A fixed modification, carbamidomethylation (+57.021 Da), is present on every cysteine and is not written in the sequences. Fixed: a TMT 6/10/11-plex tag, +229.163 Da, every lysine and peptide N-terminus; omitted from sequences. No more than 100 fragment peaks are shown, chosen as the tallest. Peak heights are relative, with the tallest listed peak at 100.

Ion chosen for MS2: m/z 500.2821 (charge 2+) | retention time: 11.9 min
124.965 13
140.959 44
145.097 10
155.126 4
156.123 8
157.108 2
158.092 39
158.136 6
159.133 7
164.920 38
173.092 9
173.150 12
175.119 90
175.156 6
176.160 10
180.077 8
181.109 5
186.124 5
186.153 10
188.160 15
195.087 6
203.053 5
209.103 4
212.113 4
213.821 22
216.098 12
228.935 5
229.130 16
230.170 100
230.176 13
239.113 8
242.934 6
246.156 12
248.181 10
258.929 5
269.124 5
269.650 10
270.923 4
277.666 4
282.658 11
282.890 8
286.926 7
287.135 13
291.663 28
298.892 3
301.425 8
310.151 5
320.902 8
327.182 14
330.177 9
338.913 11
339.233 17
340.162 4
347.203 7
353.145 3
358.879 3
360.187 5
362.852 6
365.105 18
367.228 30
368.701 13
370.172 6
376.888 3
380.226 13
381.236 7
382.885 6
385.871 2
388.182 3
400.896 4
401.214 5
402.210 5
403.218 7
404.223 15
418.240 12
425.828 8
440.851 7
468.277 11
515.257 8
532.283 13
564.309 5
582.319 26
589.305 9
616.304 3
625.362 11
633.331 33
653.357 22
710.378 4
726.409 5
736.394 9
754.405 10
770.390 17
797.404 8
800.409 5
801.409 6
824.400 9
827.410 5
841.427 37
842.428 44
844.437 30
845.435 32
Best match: HTNATAR
Confidence: firm, 99%
Modified residues: only the fixed ones; Elemental formula: C38[13C]4H71N14[15N]O13; Mass error: +3.6 ppm; Explained intensity: 43%; Taxon: Mus musculus; Residues whose order the peaks leave open: none
Annotated peaks: 230.170 intact tag, 175.119 y1+, 158.092 y1-NH3+, 633.331 y6+, 367.228 b1+, 582.319 b3+, 653.357 b4+, 339.233 a1+, 229.130 y2-NH3+, 404.223 b6-H2O++, 327.182 b4++, 532.283 y5+, 368.701 b5-H2O++, 287.135 internal-TNA, 246.156 y2+, 418.240 y4+, 468.277 b2+, 625.362 a4+, 754.405 b5+, 330.177 y3-NH3+, 736.394 b5-H2O+, 515.257 y5-NH3+, 347.203 y3+, 564.309 b3-H2O+, 726.409 a5+, 269.124 internal-TNA-H2O, 401.214 y4-NH3+, 616.304 y6-NH3+, 388.182 internal-TNAT, 157.108 y1-H2O+

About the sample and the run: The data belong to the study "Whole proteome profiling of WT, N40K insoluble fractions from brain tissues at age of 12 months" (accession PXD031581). Derived from Mus musculus. Experimental condition: run type: fraction series; material: hippocampus; time: 12 months of age; extract: RIPA-insoluble fraction (8 M urea, 2% SDS); tmt mix: wild type and N40K transgenic; fraction: 25. The peptides come from proteins digested with trypsin. Mass spectrometer: Q Exactive HF. Fragmentation method: HCD.